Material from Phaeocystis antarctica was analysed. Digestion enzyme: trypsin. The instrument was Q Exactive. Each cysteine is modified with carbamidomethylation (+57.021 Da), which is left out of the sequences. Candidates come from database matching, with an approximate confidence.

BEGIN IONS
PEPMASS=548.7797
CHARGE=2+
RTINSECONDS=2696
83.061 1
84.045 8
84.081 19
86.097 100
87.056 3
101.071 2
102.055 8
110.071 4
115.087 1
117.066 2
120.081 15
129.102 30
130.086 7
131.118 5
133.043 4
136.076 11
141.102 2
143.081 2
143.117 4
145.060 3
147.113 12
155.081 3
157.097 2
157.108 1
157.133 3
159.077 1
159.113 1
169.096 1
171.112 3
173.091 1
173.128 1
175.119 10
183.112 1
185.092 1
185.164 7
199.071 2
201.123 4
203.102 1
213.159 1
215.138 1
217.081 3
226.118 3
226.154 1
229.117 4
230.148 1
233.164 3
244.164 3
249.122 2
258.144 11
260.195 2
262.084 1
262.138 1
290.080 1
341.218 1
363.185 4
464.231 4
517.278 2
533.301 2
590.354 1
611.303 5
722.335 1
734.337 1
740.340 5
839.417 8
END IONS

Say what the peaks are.
immonium E-H2O = 84.045 | immonium K-NH3 = 84.081 | immonium L/I = 86.097 | immonium E = 102.055 | a2 = 117.066 | immonium F = 120.081 | y1-H2O = 129.102 | y1-NH3 = 130.086 | internal-GI-CO = 143.117 | b2 = 145.060 | y1 = 147.113 | internal-GI = 171.112 | internal-TT-H2O = 185.092 | internal-IV-CO = 185.164 | internal-TD-H2O = 199.071 | internal-VE-CO = 201.123 | internal-TT = 203.102 | internal-IV = 213.159 | internal-TD = 217.081 | internal-VE = 229.117 | a3 = 230.148 | internal-FT = 249.122 | b3 = 258.144 | y2 = 262.138 | y3 = 363.185 | y4 = 464.231 | y5 = 611.303 | y6-H2O = 722.335 | y6 = 740.340 | y7 = 839.417

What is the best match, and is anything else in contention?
{"SGIVEFTTDK": 0.99}

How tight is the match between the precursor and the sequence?
With a calculated m/z of 548.7797, the error comes to 0.0 ppm.

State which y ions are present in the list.
y1, y2, y3, y4, y5, y6 and y7.